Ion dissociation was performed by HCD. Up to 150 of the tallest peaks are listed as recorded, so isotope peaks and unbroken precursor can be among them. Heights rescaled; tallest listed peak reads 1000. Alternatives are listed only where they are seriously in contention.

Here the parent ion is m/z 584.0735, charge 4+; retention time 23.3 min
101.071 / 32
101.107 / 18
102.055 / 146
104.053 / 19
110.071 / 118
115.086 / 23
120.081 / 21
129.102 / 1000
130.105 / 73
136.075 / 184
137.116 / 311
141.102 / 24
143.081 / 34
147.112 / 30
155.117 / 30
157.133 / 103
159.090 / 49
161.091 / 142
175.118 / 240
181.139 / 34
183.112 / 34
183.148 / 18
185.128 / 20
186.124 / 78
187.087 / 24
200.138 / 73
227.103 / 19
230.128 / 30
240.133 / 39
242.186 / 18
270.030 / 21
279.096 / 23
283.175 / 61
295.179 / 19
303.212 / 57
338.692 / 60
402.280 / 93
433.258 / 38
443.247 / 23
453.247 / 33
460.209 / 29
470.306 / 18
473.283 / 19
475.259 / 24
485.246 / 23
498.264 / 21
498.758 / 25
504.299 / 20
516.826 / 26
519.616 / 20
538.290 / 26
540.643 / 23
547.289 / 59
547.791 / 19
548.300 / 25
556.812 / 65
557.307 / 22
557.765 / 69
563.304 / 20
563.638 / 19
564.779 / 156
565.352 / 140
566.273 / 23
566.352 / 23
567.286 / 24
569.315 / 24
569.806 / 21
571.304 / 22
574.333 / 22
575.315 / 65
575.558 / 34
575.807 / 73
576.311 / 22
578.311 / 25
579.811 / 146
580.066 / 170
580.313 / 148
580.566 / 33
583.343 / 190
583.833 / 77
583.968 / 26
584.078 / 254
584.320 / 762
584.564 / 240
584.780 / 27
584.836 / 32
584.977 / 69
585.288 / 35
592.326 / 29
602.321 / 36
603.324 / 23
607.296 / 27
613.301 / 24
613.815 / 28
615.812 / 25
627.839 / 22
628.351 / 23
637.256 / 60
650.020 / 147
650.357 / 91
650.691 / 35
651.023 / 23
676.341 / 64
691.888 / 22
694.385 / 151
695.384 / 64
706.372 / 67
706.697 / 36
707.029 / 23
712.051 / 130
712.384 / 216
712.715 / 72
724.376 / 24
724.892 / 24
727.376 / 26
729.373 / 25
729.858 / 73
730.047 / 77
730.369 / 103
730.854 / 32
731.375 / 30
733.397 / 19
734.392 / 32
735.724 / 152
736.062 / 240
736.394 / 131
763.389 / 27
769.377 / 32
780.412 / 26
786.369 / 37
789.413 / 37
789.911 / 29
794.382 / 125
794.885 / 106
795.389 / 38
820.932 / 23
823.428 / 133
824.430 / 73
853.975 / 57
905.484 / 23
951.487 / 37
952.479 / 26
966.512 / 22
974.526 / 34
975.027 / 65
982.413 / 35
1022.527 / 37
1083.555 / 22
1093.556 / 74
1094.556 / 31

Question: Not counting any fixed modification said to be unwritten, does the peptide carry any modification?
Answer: Nope.

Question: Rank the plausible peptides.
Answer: KAWGGKKENLKAAQEEYVKR
Confidence in the match: very high

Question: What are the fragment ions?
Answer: immonium Q (101.071) | a1 (101.107) | immonium E (102.055) | immonium Y (136.075) | immonium W (159.090) | y1 (175.118) | b2-NH3 (183.112) | b2 (200.138) | y4++ (283.175) | y2 (303.212) | y5-H2O++ (338.692) | y3 (402.280) | b8++ (443.247) | y9++ (547.289) | y9++ isotope (547.791) | b10-NH3++ (548.300) | b10++ (556.812) | y4 (565.352) | y4 isotope (566.352) | y14+++ (569.315) | parent-NH3++++ (579.811) | parent-NH3++++ isotope (580.066) | parent-NH3++++ 2nd isotope (580.313) | parent-NH3++++ 3rd isotope (580.566) | y10-H2O++ (602.321) | b6 (628.351) | y17+++ (650.020) | y17+++ isotope (650.357) | y17+++ 2nd isotope (650.691) | y17+++ 3rd isotope (651.023) | b13++ (691.888) | y5 (694.385) | y5 isotope (695.384) | y18+++ (712.051) | y18+++ isotope (712.384) | y18+++ 2nd isotope (712.715) | y12++ (724.892) | y19+++ (735.724) | y19+++ isotope (736.062) | y19+++ 2nd isotope (736.394) | y13-H2O++ (780.412) | y13++ (789.413) | y13++ isotope (789.911) | y6 (823.428) | y6 isotope (824.430) | y7 (951.487) | b17++ (966.512) | y17++ (974.526) | y17++ isotope (975.027) | y8 (1022.527) | y9 (1093.556) | y9 isotope (1094.556)

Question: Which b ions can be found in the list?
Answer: b2, b6, b8, b10, b13 and b17.